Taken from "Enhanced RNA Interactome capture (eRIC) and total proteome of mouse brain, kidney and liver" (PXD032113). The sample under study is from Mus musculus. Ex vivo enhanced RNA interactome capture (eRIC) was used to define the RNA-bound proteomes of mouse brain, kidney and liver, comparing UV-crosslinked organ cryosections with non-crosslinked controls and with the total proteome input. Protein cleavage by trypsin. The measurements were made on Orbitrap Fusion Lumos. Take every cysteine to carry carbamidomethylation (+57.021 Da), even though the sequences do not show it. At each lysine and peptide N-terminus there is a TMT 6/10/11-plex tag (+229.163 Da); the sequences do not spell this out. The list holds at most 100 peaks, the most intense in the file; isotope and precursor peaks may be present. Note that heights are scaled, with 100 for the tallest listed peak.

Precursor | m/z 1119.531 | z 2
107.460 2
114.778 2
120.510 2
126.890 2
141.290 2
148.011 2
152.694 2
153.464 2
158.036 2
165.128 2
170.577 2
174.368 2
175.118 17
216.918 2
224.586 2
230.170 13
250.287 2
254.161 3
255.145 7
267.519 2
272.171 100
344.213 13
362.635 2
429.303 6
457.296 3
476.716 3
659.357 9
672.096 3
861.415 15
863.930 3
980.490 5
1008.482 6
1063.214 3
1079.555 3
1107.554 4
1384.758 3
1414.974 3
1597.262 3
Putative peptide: NLSDSDFVM(+15.99)DGSQPLDPR
ID confidence: about even, 60%
Alternatives: NLSDSDFVMDGSQP(+15.99)LDPR - less likely, 25%
The doubt is over which residue is modified.
Observed mass: 2237.047 Da
Fragment ions, assuming the first: 175.118 -> y1; 230.170 -> whole tag; 254.161 -> y2-H2O; 255.145 -> y2-NH3; 272.171 -> y2; 344.213 -> b1; 429.303 -> a2; 457.296 -> b2; 659.357 -> b4; 861.415 -> b6; 980.490 -> a7; 1008.482 -> b7; 1079.555 -> a8; 1107.554 -> b8